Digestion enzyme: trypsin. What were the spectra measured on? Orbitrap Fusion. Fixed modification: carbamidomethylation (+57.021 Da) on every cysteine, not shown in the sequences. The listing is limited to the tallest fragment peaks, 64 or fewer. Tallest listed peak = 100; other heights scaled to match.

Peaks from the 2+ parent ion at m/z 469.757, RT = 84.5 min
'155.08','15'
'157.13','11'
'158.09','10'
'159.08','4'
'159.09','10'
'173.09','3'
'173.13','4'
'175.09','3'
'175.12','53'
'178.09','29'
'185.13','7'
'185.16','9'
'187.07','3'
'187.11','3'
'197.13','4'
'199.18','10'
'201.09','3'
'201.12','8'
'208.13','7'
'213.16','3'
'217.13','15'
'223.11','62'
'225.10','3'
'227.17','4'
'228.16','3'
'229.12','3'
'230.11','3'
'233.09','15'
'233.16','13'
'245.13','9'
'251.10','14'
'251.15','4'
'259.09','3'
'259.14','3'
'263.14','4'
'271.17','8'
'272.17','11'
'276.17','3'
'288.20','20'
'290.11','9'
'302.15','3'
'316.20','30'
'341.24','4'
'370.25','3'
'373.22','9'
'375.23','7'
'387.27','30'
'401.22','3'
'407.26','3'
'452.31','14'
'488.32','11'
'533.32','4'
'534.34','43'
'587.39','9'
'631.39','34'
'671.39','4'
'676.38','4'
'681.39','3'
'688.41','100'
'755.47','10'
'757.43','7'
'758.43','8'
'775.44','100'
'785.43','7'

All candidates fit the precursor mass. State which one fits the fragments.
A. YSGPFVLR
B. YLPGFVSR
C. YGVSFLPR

The answer is A.

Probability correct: 99%
Explained peaks: 775.44 y7, 688.41 y6, 223.11 a2, 175.12 y1, 534.34 y4, 631.39 y5, 387.27 y3, 316.20 y5++, 288.20 y2, 217.13 int. PF-CO, 155.08 int. GP, 233.09 b2-H2O, 251.10 b2, 158.09 y1-NH3, 245.13 int. PF, 185.16 int. VL-CO, 290.11 b3-H2O, 271.17 y2-NH3, 757.43 y7-H2O, 671.39 y6-NH3, 302.15 int. GPF, 213.16 int. VL, 401.22 int. GPFV, 370.25 y3-NH3